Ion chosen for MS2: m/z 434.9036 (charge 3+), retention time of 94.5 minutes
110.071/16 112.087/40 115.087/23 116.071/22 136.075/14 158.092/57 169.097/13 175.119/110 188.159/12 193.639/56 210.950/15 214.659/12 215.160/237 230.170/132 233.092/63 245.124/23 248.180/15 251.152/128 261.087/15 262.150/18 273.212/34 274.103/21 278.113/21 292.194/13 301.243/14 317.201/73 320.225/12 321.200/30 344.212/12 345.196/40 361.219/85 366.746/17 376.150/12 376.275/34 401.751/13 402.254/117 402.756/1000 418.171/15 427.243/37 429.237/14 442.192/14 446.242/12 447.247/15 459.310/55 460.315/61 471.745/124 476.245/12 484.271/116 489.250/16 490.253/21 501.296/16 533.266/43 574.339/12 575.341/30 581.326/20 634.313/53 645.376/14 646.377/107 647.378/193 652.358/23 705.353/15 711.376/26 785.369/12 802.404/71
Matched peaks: imm(R-NH3) (112.087), y1-NH3 (158.092), y1 (175.119), b1 2+ (193.639), whole tag (230.170), y2-NH3 (245.124), b2 2+ (251.152), y2 (262.150), TGD internal (274.103), y3 (361.219), PATGD internal (442.192), b7 2+ (471.745), y4 (476.245), b2-NH3 (484.271), b2 (501.296), y5 (533.266), b3-NH3 (581.326), y6 (634.313), b4-NH3 (652.358), y7 (705.353), y8 (802.404)
Leading candidate: (+229.16)-RDPATGDVSR
Est. probability: 99%
Runners-up: none close
Modified residues: a TMT 6/10/11-plex tag on the N-terminus | Molecular formula: C50[13C]4H92N17[15N]O19 | Mass error: -0.1 ppm | Share of listed intensity explained: 32% | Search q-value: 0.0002 | Source protein: EF-hand domain-containing protein (CHLRE_12g538850v5, A0A2K3D5B9) | Organism: Chlamydomonas reinhardtii | Order not fixed by the main ion series: none

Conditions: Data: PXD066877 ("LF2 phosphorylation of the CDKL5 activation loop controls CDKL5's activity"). Biological source: Chlamydomonas reinhardtii. Sample conditions: method: TMT 6-plex, Q Exactive Plus. Peptides were generated by digestion with trypsin. Frag. method: HCD.